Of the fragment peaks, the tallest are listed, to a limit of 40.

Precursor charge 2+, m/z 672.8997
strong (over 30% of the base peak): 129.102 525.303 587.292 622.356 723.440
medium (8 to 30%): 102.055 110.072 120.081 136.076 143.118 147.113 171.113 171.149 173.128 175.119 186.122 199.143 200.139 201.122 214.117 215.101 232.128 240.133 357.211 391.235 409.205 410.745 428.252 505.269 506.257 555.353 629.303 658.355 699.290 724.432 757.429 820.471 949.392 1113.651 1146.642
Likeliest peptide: VVKDLPAPPPVNV
Estimated probability: 99%
PTMs: none | Explained intensity: 46% | Cleavages seen: 6 of 12 | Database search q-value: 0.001 | From protein: 40S ribosomal protein S3 (100114225, A0A7M7GAL4) | Location: 229-241 | Specificity: one end was not made by the enzyme
Peaks accounted for:
mz,ion
171.149,a2
199.143,b2
214.117,y2-H2O
215.101,y2-NH3
232.128,y2
357.211,int. KDL
391.235,int. PPPV
410.745,b8++
428.252,y4
525.303,y5
555.353,b5
622.356,y6
723.440,b7
1113.651,b11
1146.642,y11

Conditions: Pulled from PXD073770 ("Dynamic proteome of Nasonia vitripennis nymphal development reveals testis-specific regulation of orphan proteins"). Species: Nasonia vitripennis. The proteins had been digested by trypsin. Acquisition was done on Q Exactive HF.